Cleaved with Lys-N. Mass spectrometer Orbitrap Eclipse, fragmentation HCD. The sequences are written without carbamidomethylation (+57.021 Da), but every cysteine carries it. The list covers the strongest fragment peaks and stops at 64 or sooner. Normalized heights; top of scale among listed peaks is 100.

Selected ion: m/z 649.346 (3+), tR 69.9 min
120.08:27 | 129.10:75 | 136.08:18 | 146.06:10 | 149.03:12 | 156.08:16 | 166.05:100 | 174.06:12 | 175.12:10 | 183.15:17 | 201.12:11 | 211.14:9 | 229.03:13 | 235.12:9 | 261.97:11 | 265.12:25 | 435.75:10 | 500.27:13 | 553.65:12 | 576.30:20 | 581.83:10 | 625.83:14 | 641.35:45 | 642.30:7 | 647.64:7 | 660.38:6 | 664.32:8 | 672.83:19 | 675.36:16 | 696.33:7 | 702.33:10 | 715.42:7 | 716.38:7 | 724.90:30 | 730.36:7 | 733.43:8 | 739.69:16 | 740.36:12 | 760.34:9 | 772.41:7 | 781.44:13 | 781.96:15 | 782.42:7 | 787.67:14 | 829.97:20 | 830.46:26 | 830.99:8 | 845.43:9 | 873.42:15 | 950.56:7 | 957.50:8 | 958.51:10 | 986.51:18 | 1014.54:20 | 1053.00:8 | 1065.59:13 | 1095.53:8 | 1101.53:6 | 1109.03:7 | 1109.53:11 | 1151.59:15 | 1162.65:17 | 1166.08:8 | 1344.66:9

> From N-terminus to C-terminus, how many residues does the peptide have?
The peptide is 19 residues long.

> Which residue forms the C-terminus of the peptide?
Arginine [R].

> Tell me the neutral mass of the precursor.
Take the m/z, subtract 1.00728, multiply what remains by 3, and you get 1945.016 Da.

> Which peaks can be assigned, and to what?
- y15^2, 724.90
- y17^2 13C, 830.46
- y17^2, 829.97
- y12^2, 576.30
- y11, 1014.54
- y14^2, 675.36
- y12, 1151.59
- y13^2, 625.83
- y16^2, 781.44
- y17^3, 553.65
- b1, 174.06
- a1, 146.06
- y1, 175.12
- y10, 957.50
- y15-17^2, 716.38
- y6, 715.42

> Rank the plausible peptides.
(+42.01)-MNPIVVVHGGGAGPISKDR [very high, 99%]